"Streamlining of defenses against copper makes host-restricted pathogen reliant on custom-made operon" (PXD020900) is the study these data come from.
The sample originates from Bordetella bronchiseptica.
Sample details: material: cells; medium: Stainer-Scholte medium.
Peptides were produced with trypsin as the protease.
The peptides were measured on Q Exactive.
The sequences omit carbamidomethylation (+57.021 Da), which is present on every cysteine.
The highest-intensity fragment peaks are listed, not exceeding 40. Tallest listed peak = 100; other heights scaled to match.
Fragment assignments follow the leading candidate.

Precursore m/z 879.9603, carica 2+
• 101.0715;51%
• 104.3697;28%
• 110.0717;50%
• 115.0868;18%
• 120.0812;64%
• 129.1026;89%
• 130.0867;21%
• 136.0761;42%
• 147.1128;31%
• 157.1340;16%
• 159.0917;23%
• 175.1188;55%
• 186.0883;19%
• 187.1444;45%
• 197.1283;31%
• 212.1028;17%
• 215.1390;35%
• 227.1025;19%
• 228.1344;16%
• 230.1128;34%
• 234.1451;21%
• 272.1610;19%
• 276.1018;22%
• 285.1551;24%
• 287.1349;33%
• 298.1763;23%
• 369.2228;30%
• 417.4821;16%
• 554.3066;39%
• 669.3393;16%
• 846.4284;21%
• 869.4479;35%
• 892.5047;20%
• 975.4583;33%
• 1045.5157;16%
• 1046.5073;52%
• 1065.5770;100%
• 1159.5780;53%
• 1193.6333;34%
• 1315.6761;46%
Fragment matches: 147.1128 [y1 +K]; 846.4284 [y8]; 975.4583 [y9 +E]; 1046.5073 [y10 +A]; 1159.5780 [y11 +L]; 1315.6761 [y13 +GV]; 215.1390 [b2 +LT]; 129.1026 [y1-H2O]; 130.0867 [y1-NH3]; 197.1283 [b2-H2O]; 298.1763 [b3-H2O]; 187.1444 [a2]; 285.1551 [int. QGV]; 287.1349 [int. TQG]; 101.0715 [immonium Q]
Putative IDs: {"LTTQGVLAEGDADQ[Deamidated]LVK": "80%"}